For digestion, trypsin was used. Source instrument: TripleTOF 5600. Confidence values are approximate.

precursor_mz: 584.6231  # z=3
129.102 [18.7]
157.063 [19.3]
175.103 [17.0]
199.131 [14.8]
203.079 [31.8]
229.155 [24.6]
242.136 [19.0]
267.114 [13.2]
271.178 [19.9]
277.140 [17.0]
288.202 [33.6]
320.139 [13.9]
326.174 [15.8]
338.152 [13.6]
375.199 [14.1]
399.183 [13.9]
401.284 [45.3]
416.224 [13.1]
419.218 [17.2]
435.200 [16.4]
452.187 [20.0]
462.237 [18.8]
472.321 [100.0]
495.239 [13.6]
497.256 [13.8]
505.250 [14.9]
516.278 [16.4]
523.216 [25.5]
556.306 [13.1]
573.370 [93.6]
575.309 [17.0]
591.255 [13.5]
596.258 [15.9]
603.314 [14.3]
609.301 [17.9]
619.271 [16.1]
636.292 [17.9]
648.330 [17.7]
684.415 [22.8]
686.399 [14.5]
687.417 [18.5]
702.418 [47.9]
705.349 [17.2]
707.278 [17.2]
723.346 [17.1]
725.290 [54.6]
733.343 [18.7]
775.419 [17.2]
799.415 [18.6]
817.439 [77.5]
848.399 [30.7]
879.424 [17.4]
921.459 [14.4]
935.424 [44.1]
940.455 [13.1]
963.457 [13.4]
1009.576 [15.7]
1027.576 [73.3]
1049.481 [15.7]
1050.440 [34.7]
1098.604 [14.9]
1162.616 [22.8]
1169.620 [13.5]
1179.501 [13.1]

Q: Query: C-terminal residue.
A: Arginine (R).

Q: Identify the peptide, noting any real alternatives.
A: {"SDGQEHAPLDETAILR": "high"}

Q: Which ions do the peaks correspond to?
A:
y(4)	472.321
y(5)	573.370
y(7)	817.439
y(9)	1027.576
b(7)	725.290
y(6)	702.418
y(3)	401.284
b(9)	935.424
b(10)	1050.440
y(2)	288.202
y(6)-H2O	684.415
internal GQEH	452.187
y(2)-NH3	271.178
y(7)-H2O	799.415
b(7)-H2O	707.278
internal EHAP	435.200
y(9)-H2O	1009.576
y(10)	1098.604
b(11)	1179.501

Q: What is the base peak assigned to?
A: For m/z 472.321, the assignment is y(4): the last 4 residues (AILR), charge 1+.

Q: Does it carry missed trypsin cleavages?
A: The peptide contains none.